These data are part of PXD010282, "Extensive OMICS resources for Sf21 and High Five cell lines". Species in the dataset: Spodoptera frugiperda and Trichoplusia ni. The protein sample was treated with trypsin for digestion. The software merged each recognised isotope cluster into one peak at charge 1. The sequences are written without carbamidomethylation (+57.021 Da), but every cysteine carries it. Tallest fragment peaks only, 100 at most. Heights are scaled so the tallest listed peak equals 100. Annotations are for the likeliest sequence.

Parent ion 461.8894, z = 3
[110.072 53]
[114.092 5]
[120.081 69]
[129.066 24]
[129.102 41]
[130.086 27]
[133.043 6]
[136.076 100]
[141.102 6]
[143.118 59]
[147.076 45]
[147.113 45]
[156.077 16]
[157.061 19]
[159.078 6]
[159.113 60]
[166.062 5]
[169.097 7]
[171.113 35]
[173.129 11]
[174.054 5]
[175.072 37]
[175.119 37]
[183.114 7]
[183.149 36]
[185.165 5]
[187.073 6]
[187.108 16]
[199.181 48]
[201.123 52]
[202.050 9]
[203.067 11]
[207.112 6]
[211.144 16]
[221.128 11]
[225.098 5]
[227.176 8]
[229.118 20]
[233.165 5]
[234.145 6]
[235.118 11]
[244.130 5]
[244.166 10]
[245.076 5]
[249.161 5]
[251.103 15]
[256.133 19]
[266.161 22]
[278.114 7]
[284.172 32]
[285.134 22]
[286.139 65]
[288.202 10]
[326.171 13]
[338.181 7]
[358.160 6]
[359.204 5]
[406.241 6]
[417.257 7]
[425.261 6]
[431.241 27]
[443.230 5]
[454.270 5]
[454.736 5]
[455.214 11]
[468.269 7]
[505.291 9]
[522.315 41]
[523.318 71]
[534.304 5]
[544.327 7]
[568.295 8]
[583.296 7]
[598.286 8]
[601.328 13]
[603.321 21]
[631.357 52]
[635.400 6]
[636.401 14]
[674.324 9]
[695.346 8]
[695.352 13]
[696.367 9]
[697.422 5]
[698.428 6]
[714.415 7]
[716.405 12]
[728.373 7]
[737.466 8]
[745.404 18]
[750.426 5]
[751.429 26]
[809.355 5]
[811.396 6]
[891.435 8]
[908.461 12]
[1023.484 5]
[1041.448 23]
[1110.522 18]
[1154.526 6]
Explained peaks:
| m/z | ion |
|---|---|
| 147.113 | y1 +K |
| 284.172 | y2 +H |
| 431.241 | y3 +F |
| 544.327 | y4 +I |
| 631.357 | y5 +S |
| 745.404 | y6 +N |
| 908.461 | y7 +Y |
| 454.736 | y7^2 |
| 1023.484 | y8 +D |
| 1110.522 | y9 +S |
| 175.072 | b2 +SS |
| 129.102 | y1-H2O |
| 130.086 | y1-NH3 |
| 266.161 | y2-H2O |
| 728.373 | y6-NH3 |
| 891.435 | y7-NH3 |
| 157.061 | b2-H2O |
| 256.133 | b3-H2O |
| 147.076 | a2 |
| 110.072 | H immonium |
| 120.081 | F immonium |
| 136.076 | Y immonium |
Putative peptide: SSVSDYNSIFHK, 0.99
PTMs: none | Formula: C61H90N16O21 | Bond coverage: 10 of 11 | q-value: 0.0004